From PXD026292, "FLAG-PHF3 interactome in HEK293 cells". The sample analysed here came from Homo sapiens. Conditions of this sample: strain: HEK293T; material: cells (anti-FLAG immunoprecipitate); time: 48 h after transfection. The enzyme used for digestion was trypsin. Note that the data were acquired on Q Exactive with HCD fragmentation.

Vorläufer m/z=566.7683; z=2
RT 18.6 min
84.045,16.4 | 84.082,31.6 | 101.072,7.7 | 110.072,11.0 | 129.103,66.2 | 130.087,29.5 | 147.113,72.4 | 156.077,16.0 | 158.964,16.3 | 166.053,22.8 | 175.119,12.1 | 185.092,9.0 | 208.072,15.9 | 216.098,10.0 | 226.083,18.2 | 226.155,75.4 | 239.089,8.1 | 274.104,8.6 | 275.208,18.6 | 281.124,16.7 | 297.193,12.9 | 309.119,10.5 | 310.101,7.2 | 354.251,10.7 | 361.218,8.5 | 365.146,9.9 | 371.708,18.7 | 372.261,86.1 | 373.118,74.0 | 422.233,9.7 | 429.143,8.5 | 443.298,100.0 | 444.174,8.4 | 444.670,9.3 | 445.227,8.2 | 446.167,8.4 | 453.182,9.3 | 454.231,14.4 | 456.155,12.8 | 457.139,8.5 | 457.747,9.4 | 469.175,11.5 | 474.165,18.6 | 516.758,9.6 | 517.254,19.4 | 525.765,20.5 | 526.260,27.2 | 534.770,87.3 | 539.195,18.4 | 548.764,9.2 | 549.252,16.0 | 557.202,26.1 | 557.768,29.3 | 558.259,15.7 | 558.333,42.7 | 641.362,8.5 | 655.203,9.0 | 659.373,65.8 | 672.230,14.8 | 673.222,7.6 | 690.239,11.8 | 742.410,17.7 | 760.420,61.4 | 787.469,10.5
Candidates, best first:
  [Gln->pyro-Glu]-QNM[Oxidation]TTDAPKK (prob. 99%)
Precursor error: -0.9 ppm; Explained intensity: 72%; Protein: PHD finger protein 3 (PHF3, Q92576); Location: 499-508
Matched peaks:
- a1, 84.045
- Imm-K-NH3, 84.082
- Imm-Q, 101.072
- y1-H2O, 129.103
- y1-NH3, 130.087
- y1, 147.113
- b2-H2O, 208.072
- b2, 226.083
- PK internal, 226.155
- y2, 275.208
- APK internal, 297.193
- b3-CH4SO, 309.119
- y3-H2O, 354.251
- y7-H2O^2, 371.708
- y3, 372.261
- b3, 373.118
- y8-CH4SO^2, 422.233
- y4, 443.298
- y8-H2O^2, 445.227
- y8^2, 454.231
- b4-H2O, 456.155
- b4-NH3, 457.139
- b4, 474.165
- precursor-CH4SO^2, 534.770
- b5-H2O, 557.202
- precursor-H2O^2, 557.768
- precursor-NH3^2, 558.259
- y6-H2O, 641.362
- y6, 659.373
- b6-H2O, 672.230
- b6, 690.239
- y7-H2O, 742.410
- y7, 760.420